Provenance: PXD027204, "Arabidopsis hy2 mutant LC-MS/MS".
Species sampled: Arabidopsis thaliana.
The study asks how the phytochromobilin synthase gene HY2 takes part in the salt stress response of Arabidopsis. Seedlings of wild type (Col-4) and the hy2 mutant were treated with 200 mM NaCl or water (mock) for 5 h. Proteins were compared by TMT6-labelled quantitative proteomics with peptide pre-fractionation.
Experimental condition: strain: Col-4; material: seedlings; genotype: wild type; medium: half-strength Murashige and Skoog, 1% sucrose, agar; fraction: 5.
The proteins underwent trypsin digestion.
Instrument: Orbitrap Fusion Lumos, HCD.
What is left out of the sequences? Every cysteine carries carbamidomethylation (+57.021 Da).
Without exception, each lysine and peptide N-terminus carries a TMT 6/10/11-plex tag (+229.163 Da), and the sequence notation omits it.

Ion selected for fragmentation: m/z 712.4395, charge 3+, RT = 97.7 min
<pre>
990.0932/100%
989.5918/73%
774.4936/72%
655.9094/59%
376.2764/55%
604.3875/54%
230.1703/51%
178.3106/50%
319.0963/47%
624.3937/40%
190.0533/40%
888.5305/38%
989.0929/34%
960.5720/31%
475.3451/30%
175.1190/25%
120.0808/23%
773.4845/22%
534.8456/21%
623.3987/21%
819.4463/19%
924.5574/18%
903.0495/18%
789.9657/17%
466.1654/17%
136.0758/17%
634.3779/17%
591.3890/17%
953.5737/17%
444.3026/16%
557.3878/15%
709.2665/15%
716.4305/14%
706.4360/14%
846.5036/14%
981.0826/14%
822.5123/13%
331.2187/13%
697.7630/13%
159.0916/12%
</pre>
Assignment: TLLFGEKPVTVFGIR
Chance of being right: 0.99
Calculated monoisotopic mass: 2134.2920 Da
Share of listed intensity explained: 29%
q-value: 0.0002
Order taken from the database: G5-E6, P8-V11, F12-G13
Peak assignments:
y1+ 175.1190
y8+ 888.5305
y9++ 623.3987
y11++ 716.4305
y12++ 789.9657
y13++ 846.5036
y14++ 903.0495
b1+ 331.2187
b2+ 444.3026
b3+ 557.3878
b7++ 624.3937
b11++ 822.5123
b13++ 924.5574
precursor-H2O+++ 706.4360
imm F 120.0808
tag ion 230.1703